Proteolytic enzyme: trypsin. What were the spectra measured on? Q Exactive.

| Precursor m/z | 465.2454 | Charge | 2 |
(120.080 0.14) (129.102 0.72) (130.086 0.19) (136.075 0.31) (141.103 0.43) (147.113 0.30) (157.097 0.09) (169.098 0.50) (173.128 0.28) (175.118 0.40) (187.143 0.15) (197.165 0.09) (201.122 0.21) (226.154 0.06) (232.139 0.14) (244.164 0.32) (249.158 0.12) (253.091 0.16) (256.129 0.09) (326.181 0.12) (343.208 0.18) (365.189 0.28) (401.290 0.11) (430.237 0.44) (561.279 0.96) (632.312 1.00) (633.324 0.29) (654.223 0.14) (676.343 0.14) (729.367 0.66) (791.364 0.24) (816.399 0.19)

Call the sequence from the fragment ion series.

Since the precursor at m/z 465.2454 has charge 2+, its neutral mass is 928.476 Da.

The y ladder begins at 19.018 (water plus a proton) and is read from the C-terminus:
y1 175.118: +156.100 = R
y3 343.208: +168.090 = possibly A + P (order not shown)
y4 430.237: +87.029 = S
y5 561.279: +131.042 = M
y6 632.312: +71.033 = A
y7 729.367: +97.055 = P
y8 816.399: +87.032 = S
Spacing between the final y ion and MH+: 113.08 = L/I

Together the steps give LSPAMS(168.090 Da)R, with each open stretch written as its mass. Read L as L or I.

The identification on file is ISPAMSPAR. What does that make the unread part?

PA weighs 168.090, for the gap of 168.090.
The peptide's calculated mass is 928.480 Da.

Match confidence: 99%
Matched peaks: 141.10 PA-28 internal | 169.10 PA internal | 173.13 a2 | 175.12 y1 | 201.12 b2 | 256.13 SPA internal | 326.18 y3-17 | 343.21 y3 | 365.19 y7^2 | 430.24 y4 | 561.28 y5 | 632.31 y6 | 729.37 y7 | 816.40 y8